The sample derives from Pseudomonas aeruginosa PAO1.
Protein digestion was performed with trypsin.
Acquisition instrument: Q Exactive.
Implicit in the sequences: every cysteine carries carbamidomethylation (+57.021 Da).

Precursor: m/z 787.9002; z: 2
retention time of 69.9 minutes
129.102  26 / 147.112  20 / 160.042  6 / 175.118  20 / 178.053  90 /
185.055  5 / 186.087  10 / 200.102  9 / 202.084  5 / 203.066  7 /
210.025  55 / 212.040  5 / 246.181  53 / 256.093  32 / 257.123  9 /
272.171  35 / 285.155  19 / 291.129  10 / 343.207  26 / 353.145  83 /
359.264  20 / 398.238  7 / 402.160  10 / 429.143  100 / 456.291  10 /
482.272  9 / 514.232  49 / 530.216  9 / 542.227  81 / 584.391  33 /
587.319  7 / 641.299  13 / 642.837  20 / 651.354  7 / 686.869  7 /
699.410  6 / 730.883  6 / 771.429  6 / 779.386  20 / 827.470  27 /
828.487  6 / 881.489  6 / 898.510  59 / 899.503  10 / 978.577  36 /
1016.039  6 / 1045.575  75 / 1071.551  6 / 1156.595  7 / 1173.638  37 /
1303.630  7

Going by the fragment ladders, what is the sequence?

At charge 2+, a precursor m/z of 787.9002 gives a neutral mass of 1573.786 Da.

y series, reading in from the C-terminus, initial value water plus a proton (19.018):
y1 175.118: +156.100 = R
y2 272.171: +97.053 = P
y3 343.207: +71.036 = A
y4 456.291: +113.084 = L/I
y5 584.391: +128.100 = K
y6 699.410: +115.019 = D
y7 827.470: +128.060 = Q
y8 898.510: +71.040 = A
y9 1045.575: +147.065 = F
y10 1173.638: +128.063 = Q
Mass difference, last y ion to MH+: 401.16 = residues not identified by this step

b ions in order from the N-terminus, measured from a proton (1.007):
b2 203.066: +202.059 = maybe A + M, or D + S; order not shown
b4 402.160: +199.094 = maybe A + Q; order not shown
b5 530.216: +128.056 = Q
b ion 1303.630: +773.414 = residues not identified by this step
Gap from the last b ion to MH+ - H2O: 253.15 = maybe P + R; order not shown

That gives [gap 202.059][gap 199.094]QFAQDKLAPR; these steps do not settle the rest. L = Leu or Ile.

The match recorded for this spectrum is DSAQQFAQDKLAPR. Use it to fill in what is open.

The gap of 202.059 is DS, calculated 202.059.
The gap of 199.094 is AQ, calculated 199.096.
Whole peptide: calculated 1573.785 Da, measured 1573.786.

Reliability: confident
Fragment matches: 175.12 is y1; 185.06 is b2-H2O; 203.07 is b2; 256.09 is b3-H2O; 272.17 is y2; 343.21 is y3; 402.16 is b4; 456.29 is y4; 530.22 is b5; 584.39 is y5; 587.32 is y10²⁺; 642.84 is y11-NH3²⁺; 651.35 is y11²⁺; 686.87 is y12²⁺; 699.41 is y6; 779.39 is p-NH3²⁺; 827.47 is y7; 881.49 is y8-NH3; 898.51 is y8; 1045.58 is y9; 1156.60 is y10-NH3; 1173.64 is y10; 1303.63 is b12